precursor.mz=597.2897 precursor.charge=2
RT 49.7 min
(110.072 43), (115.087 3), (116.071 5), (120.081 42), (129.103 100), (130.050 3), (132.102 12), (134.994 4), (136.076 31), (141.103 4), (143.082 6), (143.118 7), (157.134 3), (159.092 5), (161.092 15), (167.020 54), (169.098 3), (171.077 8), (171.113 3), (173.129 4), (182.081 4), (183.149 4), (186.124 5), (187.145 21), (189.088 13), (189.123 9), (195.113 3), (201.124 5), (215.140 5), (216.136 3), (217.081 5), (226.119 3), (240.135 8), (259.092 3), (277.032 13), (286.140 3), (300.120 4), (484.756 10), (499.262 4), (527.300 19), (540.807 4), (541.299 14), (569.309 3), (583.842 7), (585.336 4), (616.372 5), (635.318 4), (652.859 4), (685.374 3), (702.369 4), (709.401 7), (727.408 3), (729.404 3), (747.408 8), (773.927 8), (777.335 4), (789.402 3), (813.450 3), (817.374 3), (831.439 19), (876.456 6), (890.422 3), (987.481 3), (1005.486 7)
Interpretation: TSEEMKAIDGL
Conf.: very high
Modifications: none
Monoisotopic mass: 1192.5646 Da
Precursor mass error: +0.2 ppm
Matched intensity: 17%
Bond coverage: 8 of 10
Order not fixed by the main ion series: T1-S2, K6-A7
Peak identities:
- 161.092: a2
- 189.088: b2
- 132.102: y1
- 189.123: y2
- 747.408: y7
- 171.077: b2-H2O
- 1005.486: y9
- 876.456: y8
- 616.372: y6
- 300.120: b3-H2O
- 777.335: b7
- 890.422: b8
- 171.113: y2-H2O
- 729.404: y7-H2O
- 987.481: y9-H2O
- 286.140: y3-H2O

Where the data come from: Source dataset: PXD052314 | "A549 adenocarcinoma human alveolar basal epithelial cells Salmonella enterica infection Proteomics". Organisms in this study: Escherichia coli and Homo sapiens. Sample details: strain: A549; material: cells. The peptides under study were measured in the absence of a protease digestion step. Acquired on Orbitrap Exploris 480 with HCD.